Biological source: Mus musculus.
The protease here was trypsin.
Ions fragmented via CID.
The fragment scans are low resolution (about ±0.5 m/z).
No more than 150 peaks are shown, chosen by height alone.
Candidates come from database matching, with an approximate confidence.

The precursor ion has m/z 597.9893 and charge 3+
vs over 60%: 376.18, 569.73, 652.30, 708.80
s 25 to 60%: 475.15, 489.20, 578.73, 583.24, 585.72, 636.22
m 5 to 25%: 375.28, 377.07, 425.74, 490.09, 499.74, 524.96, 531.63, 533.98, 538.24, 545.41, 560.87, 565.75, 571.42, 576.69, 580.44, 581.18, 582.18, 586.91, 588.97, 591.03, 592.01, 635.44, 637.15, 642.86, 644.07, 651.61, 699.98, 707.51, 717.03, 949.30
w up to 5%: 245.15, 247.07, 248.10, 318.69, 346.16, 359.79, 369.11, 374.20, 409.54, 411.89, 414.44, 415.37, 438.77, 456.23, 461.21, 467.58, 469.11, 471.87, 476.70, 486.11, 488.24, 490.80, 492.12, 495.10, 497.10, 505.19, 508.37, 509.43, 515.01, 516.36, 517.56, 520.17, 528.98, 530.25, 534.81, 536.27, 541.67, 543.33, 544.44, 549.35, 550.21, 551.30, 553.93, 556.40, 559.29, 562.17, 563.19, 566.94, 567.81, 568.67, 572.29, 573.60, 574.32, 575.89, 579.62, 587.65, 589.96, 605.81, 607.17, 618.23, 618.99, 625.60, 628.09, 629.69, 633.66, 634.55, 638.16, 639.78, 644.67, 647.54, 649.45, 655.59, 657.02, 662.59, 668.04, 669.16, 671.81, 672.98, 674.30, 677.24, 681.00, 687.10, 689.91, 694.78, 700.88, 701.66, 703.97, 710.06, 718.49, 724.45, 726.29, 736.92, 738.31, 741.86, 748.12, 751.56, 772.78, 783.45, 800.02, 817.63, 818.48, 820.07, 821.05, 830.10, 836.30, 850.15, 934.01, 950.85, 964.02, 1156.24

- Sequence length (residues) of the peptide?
  Residues: 12.

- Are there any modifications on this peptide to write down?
  Yes, this peptide carries a TMT 6/10/11-plex tag on the N-terminus and a TMT 6/10/11-plex tag on K12.

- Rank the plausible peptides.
  - [TMT6plex]-QDDEPPSSAFIK[TMT6plex]: 0.99

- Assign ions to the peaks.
  376.18 is y1, 377.07 is y1 isotope, 489.20 is y2, 490.09 is y2 isotope, 533.98 is b8-H2O++, 538.24 is y8++, 569.73 is b9-H2O++, 578.73 is b9++, 592.01 is precursor-H2O+++, 636.22 is y3, 637.15 is y3 isotope, 652.30 is b10++, 708.80 is b11++, 717.03 is b4

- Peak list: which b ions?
  b4, b9, b10 and b11.

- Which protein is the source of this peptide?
  Small ribosomal subunit protein uS15m (Mrps15, Q9DC71), residues 63 to 74.

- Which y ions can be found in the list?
  y1, y2, y3 and y8.